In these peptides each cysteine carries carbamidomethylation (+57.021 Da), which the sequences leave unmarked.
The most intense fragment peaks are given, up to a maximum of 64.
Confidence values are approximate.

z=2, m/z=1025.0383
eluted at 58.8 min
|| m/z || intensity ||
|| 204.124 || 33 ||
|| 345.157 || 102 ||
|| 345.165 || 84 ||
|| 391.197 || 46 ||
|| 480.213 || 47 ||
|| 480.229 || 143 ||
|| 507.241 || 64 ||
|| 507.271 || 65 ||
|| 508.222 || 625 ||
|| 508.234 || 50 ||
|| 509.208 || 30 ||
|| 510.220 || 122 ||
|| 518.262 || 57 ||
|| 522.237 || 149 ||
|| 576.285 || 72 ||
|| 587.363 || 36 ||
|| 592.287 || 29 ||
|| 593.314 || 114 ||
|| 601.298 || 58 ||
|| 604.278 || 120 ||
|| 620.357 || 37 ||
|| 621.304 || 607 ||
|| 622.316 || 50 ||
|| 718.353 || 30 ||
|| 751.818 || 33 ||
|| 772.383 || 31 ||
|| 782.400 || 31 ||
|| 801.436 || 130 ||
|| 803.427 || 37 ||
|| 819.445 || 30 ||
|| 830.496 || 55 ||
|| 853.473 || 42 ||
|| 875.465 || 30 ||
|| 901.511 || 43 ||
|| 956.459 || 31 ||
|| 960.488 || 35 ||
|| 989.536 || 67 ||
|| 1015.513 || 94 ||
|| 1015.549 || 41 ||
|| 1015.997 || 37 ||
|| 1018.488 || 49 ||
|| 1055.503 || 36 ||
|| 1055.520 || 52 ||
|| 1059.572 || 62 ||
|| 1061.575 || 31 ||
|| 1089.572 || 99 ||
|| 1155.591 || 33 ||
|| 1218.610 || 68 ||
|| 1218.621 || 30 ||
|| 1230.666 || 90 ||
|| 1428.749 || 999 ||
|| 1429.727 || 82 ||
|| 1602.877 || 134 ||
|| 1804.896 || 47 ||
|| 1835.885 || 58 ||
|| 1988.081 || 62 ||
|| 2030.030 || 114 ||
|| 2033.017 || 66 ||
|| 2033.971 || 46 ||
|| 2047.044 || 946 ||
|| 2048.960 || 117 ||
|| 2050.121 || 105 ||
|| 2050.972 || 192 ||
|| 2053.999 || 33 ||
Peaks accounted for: y13 = 1428.749, b4 = 508.222, b5 = 621.304, a4 = 480.229, b5-17 = 604.278, a5 = 593.314, b3 = 345.157, y10 = 1089.572, y9-17 = 1015.513, y11 = 1218.610, y11-17(2+) = 601.298, internal-NYI = 391.197, y8 = 901.511, b8 = 960.488, b6 = 718.353
First choice: MVNYIPIEGMVSQNVLNK (probable, 90%)
Modified residues: none
Calculated monoisotopic mass: 2048.0435 Da
Precursor mass error: +9.1 ppm
Bond coverage: 7 of 17
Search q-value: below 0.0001

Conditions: Material from Chryseobacterium nematophagum was analysed. Sample details: material: culture supernatant (secreted proteins); genotype: wild type; time: overnight culture; extract: TCA precipitation. The digest was prepared with trypsin. The experiment used timsTOF HT as its mass spectrometer.